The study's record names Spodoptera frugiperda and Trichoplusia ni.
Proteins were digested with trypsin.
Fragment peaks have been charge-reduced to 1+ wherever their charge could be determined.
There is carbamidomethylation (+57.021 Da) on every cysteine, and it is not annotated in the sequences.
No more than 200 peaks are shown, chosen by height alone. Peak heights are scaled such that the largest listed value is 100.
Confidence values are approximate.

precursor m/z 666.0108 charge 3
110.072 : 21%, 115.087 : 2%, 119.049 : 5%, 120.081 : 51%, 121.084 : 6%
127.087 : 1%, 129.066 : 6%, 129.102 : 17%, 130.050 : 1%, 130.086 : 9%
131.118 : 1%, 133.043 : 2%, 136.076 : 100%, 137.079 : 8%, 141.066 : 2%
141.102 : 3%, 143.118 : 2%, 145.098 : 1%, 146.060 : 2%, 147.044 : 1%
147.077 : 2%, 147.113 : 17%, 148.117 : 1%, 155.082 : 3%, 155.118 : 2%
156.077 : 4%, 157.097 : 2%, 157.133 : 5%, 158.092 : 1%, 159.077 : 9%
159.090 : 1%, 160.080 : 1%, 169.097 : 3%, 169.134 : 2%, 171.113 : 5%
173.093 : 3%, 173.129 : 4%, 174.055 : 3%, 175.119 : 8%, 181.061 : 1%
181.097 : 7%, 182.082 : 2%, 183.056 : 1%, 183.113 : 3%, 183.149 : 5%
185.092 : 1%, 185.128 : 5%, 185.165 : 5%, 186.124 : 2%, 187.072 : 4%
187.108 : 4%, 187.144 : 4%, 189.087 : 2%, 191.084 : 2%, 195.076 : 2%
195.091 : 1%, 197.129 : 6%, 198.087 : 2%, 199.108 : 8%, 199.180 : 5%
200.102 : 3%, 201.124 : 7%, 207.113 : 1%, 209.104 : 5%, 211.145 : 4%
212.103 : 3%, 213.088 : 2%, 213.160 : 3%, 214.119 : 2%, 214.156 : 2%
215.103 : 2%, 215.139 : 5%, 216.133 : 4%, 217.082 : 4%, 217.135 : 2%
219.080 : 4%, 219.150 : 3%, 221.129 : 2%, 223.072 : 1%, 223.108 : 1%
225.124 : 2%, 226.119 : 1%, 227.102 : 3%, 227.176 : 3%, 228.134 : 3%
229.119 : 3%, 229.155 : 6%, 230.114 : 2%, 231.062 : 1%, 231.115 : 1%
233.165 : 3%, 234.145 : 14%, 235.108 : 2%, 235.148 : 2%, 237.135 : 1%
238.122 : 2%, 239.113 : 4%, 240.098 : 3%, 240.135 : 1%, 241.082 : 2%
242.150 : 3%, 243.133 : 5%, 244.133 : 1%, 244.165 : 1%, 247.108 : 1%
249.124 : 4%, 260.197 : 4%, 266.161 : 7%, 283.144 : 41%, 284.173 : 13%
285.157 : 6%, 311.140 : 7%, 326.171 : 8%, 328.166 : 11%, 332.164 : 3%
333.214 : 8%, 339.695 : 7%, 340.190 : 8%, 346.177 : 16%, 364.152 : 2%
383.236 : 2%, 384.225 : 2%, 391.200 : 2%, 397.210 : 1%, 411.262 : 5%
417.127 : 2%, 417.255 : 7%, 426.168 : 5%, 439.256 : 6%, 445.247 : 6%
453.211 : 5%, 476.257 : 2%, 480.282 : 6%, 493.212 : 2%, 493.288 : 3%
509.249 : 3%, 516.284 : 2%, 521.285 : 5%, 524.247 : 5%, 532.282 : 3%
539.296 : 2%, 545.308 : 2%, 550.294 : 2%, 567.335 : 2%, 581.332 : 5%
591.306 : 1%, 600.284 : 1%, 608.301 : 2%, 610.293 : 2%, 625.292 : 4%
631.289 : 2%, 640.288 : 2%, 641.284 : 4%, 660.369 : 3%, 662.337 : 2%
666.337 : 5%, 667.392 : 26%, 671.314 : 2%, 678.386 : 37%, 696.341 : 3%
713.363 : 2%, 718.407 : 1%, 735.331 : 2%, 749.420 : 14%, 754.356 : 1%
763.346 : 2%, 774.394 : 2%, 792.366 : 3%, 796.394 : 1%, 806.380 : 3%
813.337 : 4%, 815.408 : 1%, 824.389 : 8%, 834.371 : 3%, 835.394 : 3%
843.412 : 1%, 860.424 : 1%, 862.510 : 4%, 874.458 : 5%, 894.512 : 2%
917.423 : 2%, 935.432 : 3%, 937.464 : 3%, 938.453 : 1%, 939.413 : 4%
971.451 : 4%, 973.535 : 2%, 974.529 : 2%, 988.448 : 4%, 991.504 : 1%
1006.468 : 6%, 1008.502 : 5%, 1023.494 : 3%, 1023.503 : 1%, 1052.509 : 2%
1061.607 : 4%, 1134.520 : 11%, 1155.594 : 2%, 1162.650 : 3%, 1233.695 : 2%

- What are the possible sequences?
  YFDVTHATAQLAPTFVSK
ID confidence: firm, 99%

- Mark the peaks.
  147.11 y1
234.15 y2
333.21 y3
480.28 y4
581.33 y5
678.39 y6
339.70 y6++
749.42 y7
862.51 y8
1061.61 y10
1162.65 y11
1233.70 y12
311.14 b2
426.17 b3
763.35 b6
834.37 b7
935.43 b8
1006.47 b9
1134.52 b10
129.10 y1-H2O
130.09 y1-NH3
216.13 y2-H2O
660.37 y6-H2O
973.54 y9-NH3
917.42 b8-H2O
988.45 b9-H2O
283.14 a2
806.38 a7
141.10 AP-CO internal
145.10 AT-CO internal
155.08 AT-H2O internal
157.13 LA-CO internal
169.10 AP internal
171.11 PT-CO internal
173.09 AT internal
173.13 VT-CO internal
181.10 PT-H2O internal
183.11 VT-H2O internal
185.13 LA internal
187.11 VS internal
199.11 PT internal
200.10 AQ internal
201.12 VT internal
209.10 HA internal
214.16 QL-CO internal
215.10 DV internal
221.13 TF-CO internal
231.12 TF-H2O internal
239.11 TH internal
242.15 QL internal
249.12 TF internal
328.17 PTF-H2O internal
346.18 PTF internal
384.23 AQLA internal
445.25 PTFV internal
453.21 DVTH internal
532.28 PTFVS internal
110.07 imm. H
120.08 imm. F
136.08 imm. Y
121.08 imm. F 13C
137.08 imm. Y 13C
148.12 y1 13C
235.15 y2 13C

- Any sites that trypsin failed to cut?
  No site was missed.

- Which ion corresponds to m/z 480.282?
  That's y4 at m/z 480.282, in other words the last 4 residues (FVSK), charge 1+.